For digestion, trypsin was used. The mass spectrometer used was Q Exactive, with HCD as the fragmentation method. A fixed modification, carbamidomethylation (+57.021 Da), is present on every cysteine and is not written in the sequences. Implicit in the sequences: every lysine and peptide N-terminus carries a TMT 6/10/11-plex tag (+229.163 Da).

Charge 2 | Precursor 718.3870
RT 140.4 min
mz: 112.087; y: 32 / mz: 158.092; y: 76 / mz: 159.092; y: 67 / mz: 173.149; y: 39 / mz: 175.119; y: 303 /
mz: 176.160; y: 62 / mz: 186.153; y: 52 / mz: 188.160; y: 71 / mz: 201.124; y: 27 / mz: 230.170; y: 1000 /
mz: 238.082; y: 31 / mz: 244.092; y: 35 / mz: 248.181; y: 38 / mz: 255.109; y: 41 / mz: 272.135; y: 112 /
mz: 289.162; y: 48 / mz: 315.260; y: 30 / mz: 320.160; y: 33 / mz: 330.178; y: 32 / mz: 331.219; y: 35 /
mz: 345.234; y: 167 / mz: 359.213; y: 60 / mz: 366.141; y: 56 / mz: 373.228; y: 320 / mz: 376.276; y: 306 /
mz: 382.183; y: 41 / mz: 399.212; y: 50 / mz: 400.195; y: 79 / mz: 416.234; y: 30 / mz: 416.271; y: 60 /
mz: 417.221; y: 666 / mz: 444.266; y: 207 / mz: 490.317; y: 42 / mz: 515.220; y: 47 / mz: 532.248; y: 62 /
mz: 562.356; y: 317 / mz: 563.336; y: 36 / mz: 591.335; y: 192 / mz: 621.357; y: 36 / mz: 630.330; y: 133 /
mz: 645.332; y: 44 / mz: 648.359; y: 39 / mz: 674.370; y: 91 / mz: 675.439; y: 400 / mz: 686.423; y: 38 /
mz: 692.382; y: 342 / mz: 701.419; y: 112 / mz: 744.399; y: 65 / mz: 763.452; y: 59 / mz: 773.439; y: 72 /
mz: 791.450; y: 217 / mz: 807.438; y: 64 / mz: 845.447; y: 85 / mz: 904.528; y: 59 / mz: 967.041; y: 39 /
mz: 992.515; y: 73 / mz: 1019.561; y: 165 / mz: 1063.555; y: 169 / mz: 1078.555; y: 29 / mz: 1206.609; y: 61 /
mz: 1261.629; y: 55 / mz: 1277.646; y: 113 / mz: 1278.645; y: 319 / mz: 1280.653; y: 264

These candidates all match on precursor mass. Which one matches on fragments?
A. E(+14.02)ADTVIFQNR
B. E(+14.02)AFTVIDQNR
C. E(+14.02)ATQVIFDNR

Choice B, E(+14.02)AFTVIDQNR.

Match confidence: very likely
Assigned peaks: 112.087 (imm(R-NH3)) | 158.092 (y1-NH3) | 175.119 (y1) | 201.124 (int TV) | 230.170 (tag ion) | 244.092 (int DQ) | 272.135 (y2-NH3) | 289.162 (y2) | 320.160 (int AFT) | 345.234 (a1) | 373.228 (b1) | 399.212 (y3-H2O) | 400.195 (y3-NH3) | 416.271 (a2) | 417.221 (y3) | 444.266 (b2) | 515.220 (y4-NH3) | 532.248 (y4) | 563.336 (a3) | 591.335 (b3) | 645.332 (y5) | 674.370 (b4-H2O) | 692.382 (b4) | 744.399 (y6) | 763.452 (a5) | 773.439 (b5-H2O) | 791.450 (b5) | 845.447 (y7) | 904.528 (b6) | 992.515 (y8) | 1019.561 (b7) | 1063.555 (y9)